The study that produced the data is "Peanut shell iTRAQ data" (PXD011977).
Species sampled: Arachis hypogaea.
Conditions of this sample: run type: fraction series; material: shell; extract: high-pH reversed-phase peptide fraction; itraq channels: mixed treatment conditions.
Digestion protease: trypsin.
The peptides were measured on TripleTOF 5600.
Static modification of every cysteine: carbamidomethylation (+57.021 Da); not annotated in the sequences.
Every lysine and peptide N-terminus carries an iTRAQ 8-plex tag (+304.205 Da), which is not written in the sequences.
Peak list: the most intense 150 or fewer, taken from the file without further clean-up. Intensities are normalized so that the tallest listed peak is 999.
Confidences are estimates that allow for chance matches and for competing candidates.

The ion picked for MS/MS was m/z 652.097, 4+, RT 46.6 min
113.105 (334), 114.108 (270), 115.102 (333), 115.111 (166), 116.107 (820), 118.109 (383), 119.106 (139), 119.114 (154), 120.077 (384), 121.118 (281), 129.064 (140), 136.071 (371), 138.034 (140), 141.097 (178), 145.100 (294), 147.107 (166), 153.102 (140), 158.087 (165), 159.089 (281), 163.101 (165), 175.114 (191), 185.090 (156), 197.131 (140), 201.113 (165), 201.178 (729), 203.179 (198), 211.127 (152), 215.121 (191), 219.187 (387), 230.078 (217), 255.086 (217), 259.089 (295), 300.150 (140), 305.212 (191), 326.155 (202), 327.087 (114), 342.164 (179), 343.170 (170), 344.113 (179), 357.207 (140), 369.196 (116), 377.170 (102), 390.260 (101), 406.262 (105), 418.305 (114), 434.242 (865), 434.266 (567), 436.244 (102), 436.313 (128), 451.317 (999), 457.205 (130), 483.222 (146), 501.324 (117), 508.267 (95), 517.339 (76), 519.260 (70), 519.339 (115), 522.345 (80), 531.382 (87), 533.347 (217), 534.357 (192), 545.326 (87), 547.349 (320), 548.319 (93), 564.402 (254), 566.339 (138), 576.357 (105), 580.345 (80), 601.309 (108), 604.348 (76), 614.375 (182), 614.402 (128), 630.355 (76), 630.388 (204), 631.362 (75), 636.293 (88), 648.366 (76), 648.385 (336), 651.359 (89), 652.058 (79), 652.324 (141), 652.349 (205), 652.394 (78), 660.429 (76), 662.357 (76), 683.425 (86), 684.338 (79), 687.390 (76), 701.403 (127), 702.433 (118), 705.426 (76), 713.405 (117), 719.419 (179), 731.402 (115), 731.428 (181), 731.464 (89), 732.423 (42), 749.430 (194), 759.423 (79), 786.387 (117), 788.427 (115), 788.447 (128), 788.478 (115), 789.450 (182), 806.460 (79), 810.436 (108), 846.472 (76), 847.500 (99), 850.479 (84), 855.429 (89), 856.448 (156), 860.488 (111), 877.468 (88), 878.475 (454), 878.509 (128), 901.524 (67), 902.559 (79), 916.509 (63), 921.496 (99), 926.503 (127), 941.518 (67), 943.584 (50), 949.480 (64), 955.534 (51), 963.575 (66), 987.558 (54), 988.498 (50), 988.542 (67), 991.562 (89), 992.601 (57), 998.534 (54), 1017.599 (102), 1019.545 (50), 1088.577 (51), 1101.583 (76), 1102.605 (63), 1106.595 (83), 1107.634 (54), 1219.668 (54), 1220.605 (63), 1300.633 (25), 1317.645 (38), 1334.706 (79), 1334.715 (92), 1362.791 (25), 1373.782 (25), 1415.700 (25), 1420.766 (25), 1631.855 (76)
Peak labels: 451.317: y1 +K; 614.375: y2 +Y; 701.403: y3 +S; 788.447: y4 +S; 901.524: y5 +I; 547.349: b2 +EL; 648.385: b3 +T; 749.430: b4 +T; 878.475: b5 +E; 991.562: b6 +I; 1106.595: b7 +D; 1220.605: b8 +N; 630.388: b3-18; 731.428: b4-18; 1088.577: b7-18; 1317.645: b9-17; 406.262: a1; 519.339: a2; 850.479: a5; 457.205: internal IDNN; 305.212: whole tag; 113.105: reporter ion; 114.108: reporter ion; 115.102: reporter ion; 115.111: reporter ion; 116.107: reporter ion; 118.109: reporter ion; 119.106: reporter ion; 119.114: reporter ion; 121.118: reporter ion
Leading candidate: ELTTEIDNNIEQISSYK
Chance of being right: 0.99
Theoretical neutral mass: 2604.3744 Da | Explained intensity: 30% | Bond coverage: 12 of 16 | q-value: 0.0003 | Organism: Homo sapiens | Measured neutral mass: 2604.359 Da | Order not fixed by the main ion series: E1-L2, N9-Q12